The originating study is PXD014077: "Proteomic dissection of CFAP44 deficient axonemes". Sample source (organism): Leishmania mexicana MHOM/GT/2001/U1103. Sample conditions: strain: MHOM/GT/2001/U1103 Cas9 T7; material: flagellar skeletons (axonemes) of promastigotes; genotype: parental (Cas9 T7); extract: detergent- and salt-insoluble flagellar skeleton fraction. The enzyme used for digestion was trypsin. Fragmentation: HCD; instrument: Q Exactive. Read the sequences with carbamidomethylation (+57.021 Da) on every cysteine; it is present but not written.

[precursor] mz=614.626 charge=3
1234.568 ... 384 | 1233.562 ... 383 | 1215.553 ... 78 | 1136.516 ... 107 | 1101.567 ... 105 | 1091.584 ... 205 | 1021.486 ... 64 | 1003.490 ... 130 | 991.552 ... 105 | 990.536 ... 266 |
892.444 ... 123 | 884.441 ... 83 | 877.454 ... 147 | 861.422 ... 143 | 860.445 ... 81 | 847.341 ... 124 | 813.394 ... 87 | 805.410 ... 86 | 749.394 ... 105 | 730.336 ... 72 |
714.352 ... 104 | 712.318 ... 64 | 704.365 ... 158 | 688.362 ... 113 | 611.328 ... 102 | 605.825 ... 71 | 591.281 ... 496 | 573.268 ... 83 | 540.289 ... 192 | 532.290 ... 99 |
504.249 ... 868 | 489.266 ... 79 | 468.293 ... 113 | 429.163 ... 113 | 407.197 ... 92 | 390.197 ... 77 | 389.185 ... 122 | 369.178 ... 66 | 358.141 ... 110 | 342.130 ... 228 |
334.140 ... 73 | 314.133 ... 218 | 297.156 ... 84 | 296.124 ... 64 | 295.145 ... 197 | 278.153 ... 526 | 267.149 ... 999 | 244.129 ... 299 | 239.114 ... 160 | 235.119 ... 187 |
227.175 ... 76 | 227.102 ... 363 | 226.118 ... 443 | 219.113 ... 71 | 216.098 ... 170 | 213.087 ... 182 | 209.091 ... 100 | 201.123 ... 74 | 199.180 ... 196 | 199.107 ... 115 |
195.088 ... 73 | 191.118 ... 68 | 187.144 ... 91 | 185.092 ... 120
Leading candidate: FFADKPDESTLSPEMK - 0.99
Modifications: none
Molecular formula: C82H124N18O28S
Matched intensity: 63%
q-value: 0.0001
Precursor neutral mass: 1840.856 Da
Stretches of unproven order: A3-K5, M15-K16
What each peak is: 185.092 is internal-SP; 191.118 is internal-FA-CO; 199.107 is internal-PE-CO; 201.123 is internal-LS; 209.091 is internal-PE-H2O; 213.087 is internal-PD; 219.113 is internal-FA; 227.102 is internal-PE; 244.129 is internal-DK; 267.149 is a2; 278.153 is y2; 295.145 is b2; 296.124 is internal-SPE-H2O; 314.133 is internal-SPE; 334.140 is internal-FAD; 342.130 is internal-PDE; 358.141 is internal-PEM; 389.185 is y3-H2O; 407.197 is y3; 429.163 is internal-PDES; 504.249 is y4; 573.268 is y5-H2O; 591.281 is y5; 704.365 is y6; 730.336 is y13-NH3²⁺; 805.410 is y7; 892.444 is y8; 1021.486 is y9; 1136.516 is y10; 1215.553 is y11-H2O; 1233.562 is y11; 1234.568 is b11-NH3